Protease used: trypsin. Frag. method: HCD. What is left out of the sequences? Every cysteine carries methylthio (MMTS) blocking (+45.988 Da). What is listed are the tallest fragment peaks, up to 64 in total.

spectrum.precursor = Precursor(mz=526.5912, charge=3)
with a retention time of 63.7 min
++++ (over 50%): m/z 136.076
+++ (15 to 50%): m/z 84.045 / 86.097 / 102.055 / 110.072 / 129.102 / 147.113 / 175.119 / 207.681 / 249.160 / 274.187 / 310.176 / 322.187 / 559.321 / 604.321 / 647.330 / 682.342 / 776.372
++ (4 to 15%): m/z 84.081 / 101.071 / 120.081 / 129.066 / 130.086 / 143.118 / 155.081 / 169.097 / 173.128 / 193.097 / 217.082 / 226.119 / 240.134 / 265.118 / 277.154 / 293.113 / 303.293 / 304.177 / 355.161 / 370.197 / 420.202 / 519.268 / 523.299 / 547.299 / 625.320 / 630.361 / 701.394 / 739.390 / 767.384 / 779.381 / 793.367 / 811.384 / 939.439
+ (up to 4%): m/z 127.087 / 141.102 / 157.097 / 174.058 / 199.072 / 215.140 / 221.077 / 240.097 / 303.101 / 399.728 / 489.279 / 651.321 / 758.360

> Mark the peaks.
147.113 [y1 +K], 310.176 [y2 +Y], 625.320 [y5 +VSE], 682.342 [y6 +G], 811.384 [y7 +E], 322.187 [b3 +AIH], 547.299 [b6 +PGA], 604.321 [b7 +G], 767.384 [b8 +Y], 129.102 [y1-H2O], 130.086 [y1-NH3], 793.367 [y7-H2O], 304.177 [b3-H2O], 739.390 [a8], 101.071 [internal GA-CO], 127.087 [internal PG-CO], 129.066 [internal GA], 155.081 [internal PG], 157.097 [internal GV], 199.072 [internal SE-H2O], 217.082 [internal SE], 226.119 [internal PGA], 265.118 [internal YE-CO], 293.113 [internal YE], 84.045 [immonium E-H2O], 84.081 [immonium K-NH3], 86.097 [immonium L/I], 102.055 [immonium E], 110.072 [immonium H], 136.076 [immonium Y]

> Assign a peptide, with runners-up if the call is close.
* AIHPGAGYEGVSEYK	almost certain, 99%

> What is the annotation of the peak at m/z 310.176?
You are looking at y2 at m/z 310.176, which corresponds to the last 2 residues (YK), charge 1+.